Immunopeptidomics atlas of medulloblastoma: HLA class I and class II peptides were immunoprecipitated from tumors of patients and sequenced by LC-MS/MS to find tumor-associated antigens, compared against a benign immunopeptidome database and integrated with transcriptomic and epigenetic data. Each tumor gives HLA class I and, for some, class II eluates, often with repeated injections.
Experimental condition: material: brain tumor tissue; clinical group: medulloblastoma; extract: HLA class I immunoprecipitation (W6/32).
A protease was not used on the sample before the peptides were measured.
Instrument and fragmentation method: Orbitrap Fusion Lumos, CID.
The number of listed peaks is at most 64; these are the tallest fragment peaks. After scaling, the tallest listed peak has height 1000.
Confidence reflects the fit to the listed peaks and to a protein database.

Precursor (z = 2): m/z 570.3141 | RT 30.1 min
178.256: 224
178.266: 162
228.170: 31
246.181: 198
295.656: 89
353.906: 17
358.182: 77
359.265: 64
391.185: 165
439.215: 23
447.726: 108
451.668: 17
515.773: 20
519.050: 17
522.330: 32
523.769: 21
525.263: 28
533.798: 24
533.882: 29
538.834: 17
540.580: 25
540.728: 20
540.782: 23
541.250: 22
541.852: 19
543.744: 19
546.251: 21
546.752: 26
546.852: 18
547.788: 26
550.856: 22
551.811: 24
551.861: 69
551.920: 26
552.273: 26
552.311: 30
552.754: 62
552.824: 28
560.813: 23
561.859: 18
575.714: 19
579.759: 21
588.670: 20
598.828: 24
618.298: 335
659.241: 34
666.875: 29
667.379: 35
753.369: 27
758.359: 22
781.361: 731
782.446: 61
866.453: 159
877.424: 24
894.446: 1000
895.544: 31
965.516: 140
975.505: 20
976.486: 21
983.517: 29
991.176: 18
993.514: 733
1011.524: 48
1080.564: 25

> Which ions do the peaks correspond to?
228.170 y2-H2O, 246.181 y2, 358.182 b3, 359.265 y3, 391.185 b6++, 439.215 b7-NH3++, 447.726 b7++, 522.330 y4, 618.298 b5, 753.369 a6, 781.361 b6, 782.446 y6, 866.453 a7, 877.424 b7-NH3, 894.446 b7, 965.516 y8-H2O, 975.505 b8-H2O, 976.486 b8-NH3, 983.517 y8, 993.514 b8

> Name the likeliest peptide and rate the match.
{"RSNPYYIVK": "99%"}

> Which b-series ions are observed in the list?
b3, b5, b6, b7 and b8.

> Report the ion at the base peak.
m/z 894.446 is labelled b7, which refers to the first 7 residues (RSNPYYI), charge 1+.

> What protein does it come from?
Structural maintenance of chromosomes protein 3 (SMC3, Q9UQE7), residues 132 to 140.